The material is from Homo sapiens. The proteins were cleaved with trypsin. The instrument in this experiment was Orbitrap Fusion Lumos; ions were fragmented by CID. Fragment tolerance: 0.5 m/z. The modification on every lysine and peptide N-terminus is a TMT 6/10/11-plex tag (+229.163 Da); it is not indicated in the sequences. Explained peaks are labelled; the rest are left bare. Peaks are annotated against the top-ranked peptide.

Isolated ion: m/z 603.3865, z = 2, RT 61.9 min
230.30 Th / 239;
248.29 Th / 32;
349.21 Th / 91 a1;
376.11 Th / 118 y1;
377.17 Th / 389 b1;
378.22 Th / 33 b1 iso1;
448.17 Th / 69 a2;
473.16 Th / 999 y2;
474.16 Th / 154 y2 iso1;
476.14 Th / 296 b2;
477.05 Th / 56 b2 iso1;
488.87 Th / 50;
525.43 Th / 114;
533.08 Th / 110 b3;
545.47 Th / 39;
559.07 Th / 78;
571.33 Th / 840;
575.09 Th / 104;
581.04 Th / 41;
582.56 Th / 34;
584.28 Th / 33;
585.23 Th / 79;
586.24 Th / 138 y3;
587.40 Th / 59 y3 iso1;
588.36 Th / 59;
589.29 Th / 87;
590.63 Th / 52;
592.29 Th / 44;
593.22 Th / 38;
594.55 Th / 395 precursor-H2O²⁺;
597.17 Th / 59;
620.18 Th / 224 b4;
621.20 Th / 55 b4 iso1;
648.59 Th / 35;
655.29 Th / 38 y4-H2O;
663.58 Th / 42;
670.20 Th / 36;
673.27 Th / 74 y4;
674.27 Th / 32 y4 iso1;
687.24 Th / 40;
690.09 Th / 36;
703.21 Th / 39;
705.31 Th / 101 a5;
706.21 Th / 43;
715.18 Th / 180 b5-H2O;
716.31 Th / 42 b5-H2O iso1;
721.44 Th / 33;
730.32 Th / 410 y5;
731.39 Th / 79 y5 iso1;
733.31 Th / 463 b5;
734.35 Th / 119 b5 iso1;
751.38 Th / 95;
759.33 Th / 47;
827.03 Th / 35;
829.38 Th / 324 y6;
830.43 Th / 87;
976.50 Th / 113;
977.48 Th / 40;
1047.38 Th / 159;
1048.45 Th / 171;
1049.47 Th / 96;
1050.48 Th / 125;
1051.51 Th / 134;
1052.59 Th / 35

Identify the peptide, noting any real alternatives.
1) FVGSIPK (confidence 0.99)

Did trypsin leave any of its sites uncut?
Missed sites: 0.

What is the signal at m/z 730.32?
m/z 730.32 is assigned as y5, that is, the last 5 residues (GSIPK), charge 1+.